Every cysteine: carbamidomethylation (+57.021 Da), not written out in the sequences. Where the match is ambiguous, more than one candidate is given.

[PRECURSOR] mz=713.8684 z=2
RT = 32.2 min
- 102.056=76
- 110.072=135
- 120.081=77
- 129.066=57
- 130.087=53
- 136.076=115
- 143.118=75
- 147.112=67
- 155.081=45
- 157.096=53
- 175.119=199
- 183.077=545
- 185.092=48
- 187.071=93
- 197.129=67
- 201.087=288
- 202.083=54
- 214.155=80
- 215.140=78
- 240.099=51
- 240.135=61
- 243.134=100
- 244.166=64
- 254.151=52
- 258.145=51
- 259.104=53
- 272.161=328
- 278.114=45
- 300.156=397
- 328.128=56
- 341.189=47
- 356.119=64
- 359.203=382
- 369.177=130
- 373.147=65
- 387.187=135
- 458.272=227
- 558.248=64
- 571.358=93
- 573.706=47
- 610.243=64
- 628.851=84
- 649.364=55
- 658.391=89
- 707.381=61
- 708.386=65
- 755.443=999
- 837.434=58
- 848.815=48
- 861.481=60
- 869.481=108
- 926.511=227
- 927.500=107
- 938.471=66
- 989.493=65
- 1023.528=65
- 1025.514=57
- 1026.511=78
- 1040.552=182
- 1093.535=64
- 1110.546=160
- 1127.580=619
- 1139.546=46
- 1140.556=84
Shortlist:
- (ac)-SAVSNGNPSIVSPR, 0.99
Modifications: acetylation on the N-terminus
Cleavages seen: 11 of 13
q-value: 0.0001
Order not fixed by the main ion series: S1-A2, S12-P13
Peaks accounted for:
| m/z | ion |
|---|---|
| 102.056 | a1 |
| 157.096 | int PS-CO |
| 175.119 | y1 |
| 183.077 | b2-H2O |
| 185.092 | int PS |
| 201.087 | b2 |
| 202.083 | int SN |
| 240.135 | int AVS-H2O |
| 258.145 | int AVS |
| 259.104 | int SNG |
| 272.161 | a3 |
| 300.156 | b3 |
| 341.189 | y3-H2O |
| 359.203 | y3 |
| 369.177 | b4-H2O |
| 373.147 | int SNGN |
| 387.187 | b4 |
| 458.272 | y4 |
| 558.248 | b6 |
| 571.358 | y5 |
| 658.391 | y6 |
| 755.443 | y7 |
| 869.481 | y8 |
| 926.511 | y9 |
| 1023.528 | y10-NH3 |
| 1040.552 | y10 |
| 1110.546 | y11-NH3 |
| 1127.580 | y11 |

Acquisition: Cleaved with trypsin. Precursors were fragmented using HCD.